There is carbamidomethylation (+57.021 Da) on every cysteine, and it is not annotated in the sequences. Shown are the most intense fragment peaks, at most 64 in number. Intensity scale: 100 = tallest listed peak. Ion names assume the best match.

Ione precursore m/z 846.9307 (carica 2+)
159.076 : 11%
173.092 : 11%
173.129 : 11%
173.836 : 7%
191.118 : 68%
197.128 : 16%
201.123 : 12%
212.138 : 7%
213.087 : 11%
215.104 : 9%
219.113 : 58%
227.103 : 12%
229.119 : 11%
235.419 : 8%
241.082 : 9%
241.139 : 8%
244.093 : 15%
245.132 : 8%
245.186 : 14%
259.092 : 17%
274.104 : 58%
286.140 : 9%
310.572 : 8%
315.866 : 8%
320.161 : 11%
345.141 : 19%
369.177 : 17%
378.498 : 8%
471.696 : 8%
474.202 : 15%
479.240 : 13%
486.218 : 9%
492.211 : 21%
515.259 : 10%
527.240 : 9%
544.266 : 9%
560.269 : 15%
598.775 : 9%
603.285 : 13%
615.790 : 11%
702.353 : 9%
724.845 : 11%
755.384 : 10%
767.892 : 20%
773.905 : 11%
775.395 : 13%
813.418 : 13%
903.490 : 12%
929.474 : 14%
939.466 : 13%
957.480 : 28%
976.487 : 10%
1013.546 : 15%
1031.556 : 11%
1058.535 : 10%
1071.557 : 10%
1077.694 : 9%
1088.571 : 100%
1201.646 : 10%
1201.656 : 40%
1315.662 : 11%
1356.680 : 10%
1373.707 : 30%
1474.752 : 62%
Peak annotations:
245.186 → y2
775.395 → y7
903.490 → y8
1031.556 → y9
1088.571 → y10
1201.656 → y11
1373.707 → y13
1474.752 → y14
219.113 → b2
320.161 → b3
492.211 → b5
724.845 → b14(2+)
1013.546 → y9-H2O
1356.680 → y13-NH3
474.202 → b5-H2O
191.118 → a2
159.076 → TG internal
173.092 → AT internal
173.129 → SL-CO internal
201.123 → SL internal
229.119 → DI internal
274.104 → TGD internal
286.140 → GDI internal
345.141 → ATGD internal
515.259 → KRDD internal
Best match: FATGDIGQKRDDGSLL, probability 99%
Cleavages seen: 8 of 15 | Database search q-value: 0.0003 | Protein match: long-chain-fatty-acid--CoA ligase (acs-4, Q20121) | Protein positions: 567-582 | Species: Caenorhabditis elegans | Residues the ladder does not order: F1-A2, G4-D5, R10-S14

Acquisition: organism=Caenorhabditis elegans. Experimental condition: strain: syp-4::ha(ie29); gfp::cosa-1(meIs8); genotype: HA-tagged SYP-4, GFP-tagged COSA-1; material: meiotic nuclei from germline; time: young adult (48 hours after L1); medium: peptone-enriched nematode growth medium with E. coli OP50; treatment: bait: anti-HA antibody (SYP-4::HA); extract: anti-HA immunoprecipitation, in-gel digestion. The digestion used chymotrypsin.